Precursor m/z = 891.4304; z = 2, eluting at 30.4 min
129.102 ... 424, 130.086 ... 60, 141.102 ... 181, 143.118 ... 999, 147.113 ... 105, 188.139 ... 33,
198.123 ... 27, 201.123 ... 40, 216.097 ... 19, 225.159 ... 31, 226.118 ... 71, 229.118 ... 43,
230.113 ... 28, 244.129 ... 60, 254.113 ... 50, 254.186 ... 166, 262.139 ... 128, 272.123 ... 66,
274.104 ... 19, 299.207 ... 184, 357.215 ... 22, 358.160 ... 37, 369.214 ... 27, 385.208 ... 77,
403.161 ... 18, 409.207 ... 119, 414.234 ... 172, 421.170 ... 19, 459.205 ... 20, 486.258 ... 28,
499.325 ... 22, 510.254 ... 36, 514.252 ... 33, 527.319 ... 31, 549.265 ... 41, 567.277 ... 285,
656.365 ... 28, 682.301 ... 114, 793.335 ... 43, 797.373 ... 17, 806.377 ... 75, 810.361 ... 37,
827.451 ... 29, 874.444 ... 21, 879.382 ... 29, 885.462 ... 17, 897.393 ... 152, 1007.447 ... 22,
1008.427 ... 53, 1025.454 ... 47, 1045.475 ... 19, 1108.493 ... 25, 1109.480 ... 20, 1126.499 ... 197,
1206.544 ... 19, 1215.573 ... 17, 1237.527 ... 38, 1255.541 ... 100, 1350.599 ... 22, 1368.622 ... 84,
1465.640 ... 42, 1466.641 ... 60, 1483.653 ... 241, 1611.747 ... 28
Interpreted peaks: 147.113 = y1, 262.139 = y2, 409.207 = y3, 510.254 = y4, 567.277 = y5, 682.301 = y6, 810.361 = y7, 897.393 = y8, 1025.454 = y9, 1126.499 = y10, 1255.541 = y11, 1368.622 = y12, 1483.653 = y13, 1611.747 = y14, 806.377 = y14²⁺, 299.207 = b2, 414.234 = b3, 527.319 = b4, 656.365 = b5, 885.462 = b7, 1215.573 = b10, 129.102 = y1-H2O, 130.086 = y1-NH3, 244.129 = y2-H2O, 549.265 = y5-H2O, 793.335 = y7-NH3, 879.382 = y8-H2O, 1007.447 = y9-H2O, 1008.427 = y9-NH3, 1108.493 = y10-H2O, 1109.480 = y10-NH3, 1237.527 = y11-H2O, 1465.640 = y13-H2O, 797.373 = y14-H2O²⁺, 143.118 = a1, 499.325 = a4, 201.123 = DL-CO internal, 216.097 = QS internal, 229.118 = DL internal, 230.113 = TQ internal, 274.104 = DGT internal, 357.215 = KDL internal, 358.160 = DLE internal, 421.170 = DGTF internal, 459.205 = DLET internal, 486.258 = KDLE internal, 1466.641 = y13-H2O M+1
Ranking:
  [Carbamidomethyl]-LKDLETQSQDGTFDK (confidence 85%)
Mods: carbamidomethylation on the N-terminus
Matched intensity: 83%
Backbone bonds with an ion: 14 of 14
Organism: Escherichia coli
Neutral mass: 1780.846 Da

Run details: The sample comes from Escherichia coli. Digestion enzyme: trypsin. Spectra from Q Exactive, fragmentation method HCD.